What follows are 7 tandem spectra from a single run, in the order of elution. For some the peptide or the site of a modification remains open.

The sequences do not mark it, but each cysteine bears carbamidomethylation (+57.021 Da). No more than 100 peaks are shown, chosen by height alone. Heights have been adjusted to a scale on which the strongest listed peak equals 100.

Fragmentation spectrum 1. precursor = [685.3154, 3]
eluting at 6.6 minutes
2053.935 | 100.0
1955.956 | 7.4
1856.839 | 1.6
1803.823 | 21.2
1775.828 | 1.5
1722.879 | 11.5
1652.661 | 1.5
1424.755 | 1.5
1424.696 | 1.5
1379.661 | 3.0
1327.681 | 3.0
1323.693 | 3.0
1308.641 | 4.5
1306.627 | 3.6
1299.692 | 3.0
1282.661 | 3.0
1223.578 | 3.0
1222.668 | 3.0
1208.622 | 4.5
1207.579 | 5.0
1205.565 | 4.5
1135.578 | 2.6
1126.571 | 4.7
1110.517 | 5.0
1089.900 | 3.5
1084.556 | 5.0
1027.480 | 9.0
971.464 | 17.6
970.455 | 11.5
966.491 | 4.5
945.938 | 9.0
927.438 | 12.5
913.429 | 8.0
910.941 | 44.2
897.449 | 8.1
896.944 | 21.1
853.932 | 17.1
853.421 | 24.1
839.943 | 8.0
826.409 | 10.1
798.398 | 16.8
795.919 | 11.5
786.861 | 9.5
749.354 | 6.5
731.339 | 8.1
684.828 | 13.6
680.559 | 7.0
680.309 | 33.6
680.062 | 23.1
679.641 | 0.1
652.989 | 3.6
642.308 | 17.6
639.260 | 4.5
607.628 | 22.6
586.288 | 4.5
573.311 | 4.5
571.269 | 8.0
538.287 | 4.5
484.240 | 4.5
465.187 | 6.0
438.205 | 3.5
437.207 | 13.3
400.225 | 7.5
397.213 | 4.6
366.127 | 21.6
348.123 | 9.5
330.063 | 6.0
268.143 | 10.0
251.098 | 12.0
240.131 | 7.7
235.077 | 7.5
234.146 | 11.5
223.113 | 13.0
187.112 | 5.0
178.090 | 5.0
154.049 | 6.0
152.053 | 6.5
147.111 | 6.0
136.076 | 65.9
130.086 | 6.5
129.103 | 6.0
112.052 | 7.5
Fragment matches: y1 +K = 147.111, y2 +S = 234.146, y3 +Y = 397.213, y4 +S = 484.240, y5 +S = 571.269, y6 +A = 642.308, y8 +GV = 798.398, y14++ = 731.339, y17 +DVQ = 1803.823, y18++ +S = 945.938, b2 +YS = 251.098, b3 +D = 366.127, b4 +V = 465.187, b6 +QR = 749.354, y1-H2O = 129.103, y1-NH3 = 130.086, y12-H3PO4 = 1110.517, y13-H3PO4 = 1207.579, y15-NH3++ = 786.861, y16-H3PO4++ = 795.919, y17-H3PO4++ = 853.421, y18-H3PO4++ = 896.944, b3-H2O = 348.123, a2 = 223.113, a4 = 437.207, precursor-NH3+++ = 679.641, precursor = 2053.935, imm. Y = 136.076, a4 isotope = 438.205, y17-H3PO4++ isotope = 853.932, y18-H3PO4++ isotope = 897.449
Candidates, best first:
  YSDVQRPVS(ph)GSGVASSYSK	75%
  YSDVQRPVSGS(ph)GVASSYSK	25%
Positional isomers that this scan does not fully resolve.

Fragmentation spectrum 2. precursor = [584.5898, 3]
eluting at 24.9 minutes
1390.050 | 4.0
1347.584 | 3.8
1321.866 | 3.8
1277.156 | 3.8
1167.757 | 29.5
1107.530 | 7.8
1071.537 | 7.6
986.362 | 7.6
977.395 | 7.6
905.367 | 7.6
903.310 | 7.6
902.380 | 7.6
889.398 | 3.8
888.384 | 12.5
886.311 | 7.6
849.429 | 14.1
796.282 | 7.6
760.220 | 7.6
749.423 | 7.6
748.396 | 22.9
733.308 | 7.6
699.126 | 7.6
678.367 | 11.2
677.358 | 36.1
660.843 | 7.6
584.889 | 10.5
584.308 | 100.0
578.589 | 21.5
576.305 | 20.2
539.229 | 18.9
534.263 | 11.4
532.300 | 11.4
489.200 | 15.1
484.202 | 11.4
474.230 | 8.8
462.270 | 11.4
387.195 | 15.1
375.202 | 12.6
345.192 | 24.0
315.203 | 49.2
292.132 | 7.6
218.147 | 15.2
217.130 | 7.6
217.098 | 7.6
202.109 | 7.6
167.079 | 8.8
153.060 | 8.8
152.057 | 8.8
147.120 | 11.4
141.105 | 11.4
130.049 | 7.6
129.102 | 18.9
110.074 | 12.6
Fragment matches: y2 +AK = 218.147, y3 +P = 315.203, y4 +F = 462.270, y5 +N = 576.305, y6 +T = 677.358, y7 +A = 748.396, y8 +T = 849.429, y10 +EE = 1107.530, b7 = 903.310, y1-H2O = 129.102, precursor-H2O+++ = 578.589, y6 isotope = 678.367
Candidates, best first:
  S(ph)DSFKEETATNFPAK	50%
  SDS(ph)FKEETATNFPAK	45%
Positional isomers that this scan does not fully resolve.

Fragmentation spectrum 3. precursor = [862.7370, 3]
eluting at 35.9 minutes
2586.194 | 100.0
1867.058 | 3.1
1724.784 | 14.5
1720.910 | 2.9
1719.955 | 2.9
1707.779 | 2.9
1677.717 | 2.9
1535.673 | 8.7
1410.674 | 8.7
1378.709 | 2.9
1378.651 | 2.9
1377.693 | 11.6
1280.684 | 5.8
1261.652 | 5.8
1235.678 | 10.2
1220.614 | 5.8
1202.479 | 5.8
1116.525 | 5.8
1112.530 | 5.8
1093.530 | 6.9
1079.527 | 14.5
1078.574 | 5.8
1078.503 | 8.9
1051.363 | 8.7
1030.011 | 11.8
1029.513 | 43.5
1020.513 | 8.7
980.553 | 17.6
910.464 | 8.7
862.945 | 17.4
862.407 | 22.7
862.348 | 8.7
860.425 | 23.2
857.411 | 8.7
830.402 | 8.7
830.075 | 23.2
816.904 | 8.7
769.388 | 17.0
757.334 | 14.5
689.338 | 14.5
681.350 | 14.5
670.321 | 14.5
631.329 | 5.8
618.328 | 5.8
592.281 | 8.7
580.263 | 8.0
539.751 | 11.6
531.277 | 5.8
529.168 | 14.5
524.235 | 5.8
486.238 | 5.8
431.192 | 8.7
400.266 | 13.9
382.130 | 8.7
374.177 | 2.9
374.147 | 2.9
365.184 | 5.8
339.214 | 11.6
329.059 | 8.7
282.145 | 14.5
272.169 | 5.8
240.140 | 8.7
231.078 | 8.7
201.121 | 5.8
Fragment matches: y3 +PRK = 400.266, y9 = 1078.503, y9++ = 539.751, y12 +PTT = 1377.693, y12++ = 689.338, y15++ +PGT = 816.904, y16++ +S = 860.425, y20++ = 1029.513, b2 +SL = 201.121, b3 +T(ph) = 382.130, b4 +M(ox) = 529.168, y4-H2O++ = 282.145, y9-H3PO4 = 980.553, y17-H3PO4 = 1720.910, y20-H2O++ = 1020.513, b4-H3PO4 = 431.192, b7-H3PO4 = 670.321, b8-H3PO4 = 769.388, b15-H3PO4 = 1410.674, precursor-H3PO4+++ = 830.075, precursor = 2586.194, T(ph)M(ox) internal = 329.059, precursor-H3PO4+++ isotope = 830.402, y20++ isotope = 1030.011, y12 isotope = 1378.709
Candidates, best first:
  SLT(ph)M(ox)PAAVSPGTPTTPTTPTT(ph)PRK	25%
  S(ph)LTM(ox)PAAVSPGTPTTPTTPTT(ph)PRK	25%
  SLT(ph)M(ox)PAAVSPGTPTTPTT(ph)PTTPRK	15%
  S(ph)LTM(ox)PAAVSPGTPTTPTT(ph)PTTPRK	10%
Positional isomers that this scan does not fully resolve.

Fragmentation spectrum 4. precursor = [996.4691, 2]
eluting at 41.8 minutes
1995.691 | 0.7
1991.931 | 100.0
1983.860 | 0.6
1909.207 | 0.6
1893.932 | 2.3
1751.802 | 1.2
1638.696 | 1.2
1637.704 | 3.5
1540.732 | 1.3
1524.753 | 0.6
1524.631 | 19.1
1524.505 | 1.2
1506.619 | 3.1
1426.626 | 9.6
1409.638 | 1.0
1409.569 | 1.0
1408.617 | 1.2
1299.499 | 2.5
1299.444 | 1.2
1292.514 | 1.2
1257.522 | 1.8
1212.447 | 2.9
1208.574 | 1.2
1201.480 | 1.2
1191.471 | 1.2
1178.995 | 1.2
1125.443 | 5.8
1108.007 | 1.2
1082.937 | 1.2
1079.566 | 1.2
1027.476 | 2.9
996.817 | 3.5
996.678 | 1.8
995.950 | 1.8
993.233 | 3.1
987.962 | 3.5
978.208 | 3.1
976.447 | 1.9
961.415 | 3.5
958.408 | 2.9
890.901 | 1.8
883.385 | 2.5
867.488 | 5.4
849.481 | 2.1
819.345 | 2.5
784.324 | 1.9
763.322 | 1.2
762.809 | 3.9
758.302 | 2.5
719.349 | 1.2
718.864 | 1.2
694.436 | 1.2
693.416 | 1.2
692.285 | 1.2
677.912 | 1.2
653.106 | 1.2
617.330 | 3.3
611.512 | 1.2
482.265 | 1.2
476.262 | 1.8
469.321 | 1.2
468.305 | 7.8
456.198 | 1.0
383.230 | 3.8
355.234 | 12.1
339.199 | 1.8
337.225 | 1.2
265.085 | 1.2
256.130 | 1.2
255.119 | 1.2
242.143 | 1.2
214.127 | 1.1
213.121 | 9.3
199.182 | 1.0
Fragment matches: y6 = 617.330, y7 +S(ph) = 784.324, y10 +PDE = 1125.443, y11 +S = 1212.447, y12 +S = 1299.499, y14 +PQ = 1524.631, y14++ = 762.809, y15 +L = 1637.704, y15++ = 819.345, y16++ +Q = 883.385, b3 +IIQ = 355.234, b4 +L = 468.305, b6 +PQ = 693.416, b8 +SS = 867.488, b10 +PD = 1079.566, b11 +E = 1208.574, y10-H3PO4 = 1027.476, y12-H3PO4 = 1201.480, y13-H2O = 1409.569, y14-H3PO4 = 1426.626, y14-H2O = 1506.619, y17-H3PO4++ = 890.901, b3-H2O = 337.225, b8-H2O = 849.481, a2 = 199.182, precursor-NH3++ = 987.962, precursor = 1991.931, QLP internal = 339.199, y14++ isotope = 763.322, y15 isotope = 1638.696
Candidates, best first:
  IIQLPQSSPDES(ph)PNASTK	90%
Mods: phosphorylation on S12
Molecular formula: C81H135N22O34P
Precursor mass error: -0.6 ppm
Order not shown by the fragments: P5-Q6, P9-D10, P13-K18

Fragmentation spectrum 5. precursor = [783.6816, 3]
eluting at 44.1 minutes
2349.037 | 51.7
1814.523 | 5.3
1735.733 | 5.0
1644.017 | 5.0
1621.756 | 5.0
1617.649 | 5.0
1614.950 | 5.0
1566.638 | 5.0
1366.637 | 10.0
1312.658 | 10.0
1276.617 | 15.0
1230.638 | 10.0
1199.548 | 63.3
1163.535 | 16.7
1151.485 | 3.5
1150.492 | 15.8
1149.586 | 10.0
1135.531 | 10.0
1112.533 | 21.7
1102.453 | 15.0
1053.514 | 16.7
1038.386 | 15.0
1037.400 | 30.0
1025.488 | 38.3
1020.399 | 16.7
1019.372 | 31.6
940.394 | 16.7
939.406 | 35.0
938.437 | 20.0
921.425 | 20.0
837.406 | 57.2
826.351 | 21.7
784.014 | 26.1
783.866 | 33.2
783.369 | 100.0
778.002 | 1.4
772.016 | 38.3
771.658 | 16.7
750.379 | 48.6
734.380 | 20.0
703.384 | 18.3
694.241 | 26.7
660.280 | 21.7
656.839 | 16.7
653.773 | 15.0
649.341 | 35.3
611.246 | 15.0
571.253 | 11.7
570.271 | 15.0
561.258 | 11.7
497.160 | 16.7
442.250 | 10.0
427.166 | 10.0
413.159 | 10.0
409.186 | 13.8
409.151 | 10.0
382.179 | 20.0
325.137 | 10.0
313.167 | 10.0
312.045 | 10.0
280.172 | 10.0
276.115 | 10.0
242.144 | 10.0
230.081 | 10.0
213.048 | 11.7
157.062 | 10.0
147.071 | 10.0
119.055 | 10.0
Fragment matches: y5 = 649.341, y6 +T = 750.379, y7 +S = 837.406, y8 +T = 938.437, y9 +S = 1025.488, y10 +S = 1112.533, y11 +S = 1199.548, y12 +I = 1312.658, y12++ = 656.839, b2 +DN = 230.081, b9 = 1037.400, b10 +I = 1150.492, y8-NH3 = 921.425, b2-NH3 = 213.048, b4-H3PO4 = 427.166, b6-H3PO4 = 611.246, b8-H3PO4 = 826.351, b9-H3PO4 = 939.406, b9-H2O = 1019.372, b9-NH3 = 1020.399, precursor-NH3+++ = 778.002, precursor = 2349.037, b9-H3PO4 isotope = 940.394, b9 isotope = 1038.386, b10 isotope = 1151.485
Candidates, best first:
  DNNT(ph)PSQSIISSSTSTM(ox)QNLK	90%
  DNNTPS(ph)QSIISSSTSTM(ox)QNLK	5%
Positional isomers that this scan does not fully resolve.
Mods: phosphorylation on T4 and oxidation on M17
Molecular formula: C90H154N27O42PS
Precursor mass error: +1.1 ppm
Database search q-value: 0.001
Order not shown by the fragments: D1-N2, N3-I9, M17-K21

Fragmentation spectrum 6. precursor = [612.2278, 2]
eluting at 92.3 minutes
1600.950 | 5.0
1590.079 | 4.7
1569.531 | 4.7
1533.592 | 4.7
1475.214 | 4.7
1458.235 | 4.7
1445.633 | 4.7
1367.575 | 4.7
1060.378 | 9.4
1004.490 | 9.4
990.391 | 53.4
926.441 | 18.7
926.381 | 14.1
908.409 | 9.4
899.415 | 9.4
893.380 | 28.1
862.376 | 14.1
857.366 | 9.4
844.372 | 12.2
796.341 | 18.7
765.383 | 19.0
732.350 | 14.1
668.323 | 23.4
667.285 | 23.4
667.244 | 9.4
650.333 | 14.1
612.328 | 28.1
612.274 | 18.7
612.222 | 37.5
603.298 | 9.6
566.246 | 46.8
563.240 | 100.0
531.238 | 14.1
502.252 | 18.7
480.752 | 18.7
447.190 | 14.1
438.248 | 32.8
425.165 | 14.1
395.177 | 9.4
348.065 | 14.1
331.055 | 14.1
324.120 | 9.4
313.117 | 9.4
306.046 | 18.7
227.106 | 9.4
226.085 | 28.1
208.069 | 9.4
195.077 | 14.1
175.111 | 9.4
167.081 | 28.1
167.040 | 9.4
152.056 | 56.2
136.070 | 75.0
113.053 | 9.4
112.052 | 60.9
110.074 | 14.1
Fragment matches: y4 = 566.246, y5 +T = 667.285, y6 +E = 796.341, y7 +P = 893.380, y7++ = 447.190, y8 +S(ph) = 1060.378, a1 = 136.070, precursor-H3PO4++ = 563.240, precursor++ = 612.222
Candidates, best first:
  YS(ph)PETPM(ox)M(ox)R	95%
Mods: phosphorylation on S2, oxidation on M7 and oxidation on M8
Molecular formula: C47H75N12O20PS2
Precursor mass error: +0.9 ppm
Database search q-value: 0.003
Order not shown by the fragments: P6-R9

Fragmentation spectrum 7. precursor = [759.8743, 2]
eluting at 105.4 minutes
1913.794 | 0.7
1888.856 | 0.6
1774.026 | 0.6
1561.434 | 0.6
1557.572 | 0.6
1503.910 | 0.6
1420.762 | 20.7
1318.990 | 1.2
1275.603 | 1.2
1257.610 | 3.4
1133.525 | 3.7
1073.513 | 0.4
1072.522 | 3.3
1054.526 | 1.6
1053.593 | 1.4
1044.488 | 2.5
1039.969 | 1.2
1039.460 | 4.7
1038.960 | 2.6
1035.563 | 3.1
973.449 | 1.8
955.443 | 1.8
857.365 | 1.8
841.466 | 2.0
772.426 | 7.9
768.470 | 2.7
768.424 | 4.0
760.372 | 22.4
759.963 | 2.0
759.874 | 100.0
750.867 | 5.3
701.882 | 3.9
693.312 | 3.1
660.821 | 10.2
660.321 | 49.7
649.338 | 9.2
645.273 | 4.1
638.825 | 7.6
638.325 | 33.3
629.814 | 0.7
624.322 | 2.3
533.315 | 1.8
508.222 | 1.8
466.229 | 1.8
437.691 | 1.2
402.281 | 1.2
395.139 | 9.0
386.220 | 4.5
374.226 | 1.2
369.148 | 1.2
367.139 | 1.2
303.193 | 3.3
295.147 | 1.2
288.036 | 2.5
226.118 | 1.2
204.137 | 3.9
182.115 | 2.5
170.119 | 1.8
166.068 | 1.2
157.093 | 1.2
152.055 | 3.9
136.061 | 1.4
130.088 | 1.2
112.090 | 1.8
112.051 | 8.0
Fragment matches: y3 +AQR = 374.226, y7 = 772.426, y10 +PPS(ph) = 1133.525, b3 +TQR = 386.220, b9 = 1044.488, y8-H3PO4 = 841.466, y10-H3PO4 = 1035.563, b4-NH3 = 466.229, b6-H3PO4 = 649.338, precursor-H2O++ = 750.867, precursor++ = 759.874, imm. R-NH3 = 112.090, precursor++ isotope = 760.372
Candidates, best first:
  TQRPPS(ph)PSLTAQR	90%
Mods: phosphorylation on S6
Molecular formula: C60H104N21O23P
Precursor mass error: -0.7 ppm
Order not shown by the fragments: T1-R3, P4-S6, P7-L9, A11-R13

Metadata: The sample under study is from Arabidopsis thaliana. Proteins were subjected to digestion with trypsin. These spectra were measured on TripleTOF 5600.